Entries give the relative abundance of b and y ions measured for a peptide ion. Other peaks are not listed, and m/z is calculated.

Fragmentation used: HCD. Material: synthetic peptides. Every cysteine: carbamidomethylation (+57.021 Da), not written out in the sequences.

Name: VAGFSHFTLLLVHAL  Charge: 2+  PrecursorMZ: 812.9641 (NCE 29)
132.1019 290 y1
171.1128 240 b2
228.1343 190 b3
340.1979 999 y3
375.2027 130 b4
439.2664 190 y4
552.3504 180 y5
582.3504 270 y10^2
599.2936 270 b6
711.8983 929 b13^2
727.9114 310 y13^2
746.3621 180 b7
747.4168 889 b14^2
763.4299 180 y14^2
847.4097 210 b8
879.5662 180 y8
960.4938 270 b9
1026.6346 190 y9
1073.5779 500 b10
1186.6619 579 b11
1285.7303 869 b12

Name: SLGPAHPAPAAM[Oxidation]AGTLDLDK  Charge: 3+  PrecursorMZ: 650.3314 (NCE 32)
147.1128 250 y1
201.1234 559 b2
258.1448 120 b3
262.1397 360 y2
352.6949 10 y6^2
366.1954 50 b8^2
375.2238 410 y3
414.7218 50 b9^2
426.2347 20 b5
450.2403 110 b10^2
485.7589 290 b11^2
490.2508 440 y4
525.7604 30 y10^2
559.2766 170 b12^2
563.2936 390 b6
594.7952 20 b13^2
603.3348 240 y5
609.8054 170 y12^2
660.3464 50 b7
693.8503 30 y14^2
704.3825 250 y6
730.3718 30 b16^2
731.3835 340 b8
761.4039 939 y7
828.4363 20 b9
832.4411 999 y8
846.4247 50 y17^2
874.9354 240 y18^2
899.4734 430 b10
931.4775 20 y19^2
970.5105 719 b11
979.4765 140 y9
1050.5135 70 y10
1117.5459 30 b12
1121.5507 20 y11
1218.6035 70 y12
1289.6406 10 y13
1386.6934 160 y14

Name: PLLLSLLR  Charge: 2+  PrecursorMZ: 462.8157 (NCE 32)
175.1190 120 y1
211.1441 569 b2
288.2030 20 y2
324.2282 160 b3
401.2871 30 y3
437.3122 10 b4
488.3191 290 y4
601.4032 490 y5
714.4872 999 y6
827.5713 400 y7

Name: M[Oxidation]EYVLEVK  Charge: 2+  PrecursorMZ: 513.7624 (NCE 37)
147.1128 749 y1
246.1812 999 y2
277.0853 320 b2
375.2238 240 y3
440.1486 380 b3
488.3079 609 y4
539.2170 80 b4
587.3763 410 y5
652.3011 20 b5
750.4396 320 y6
879.4822 80 y7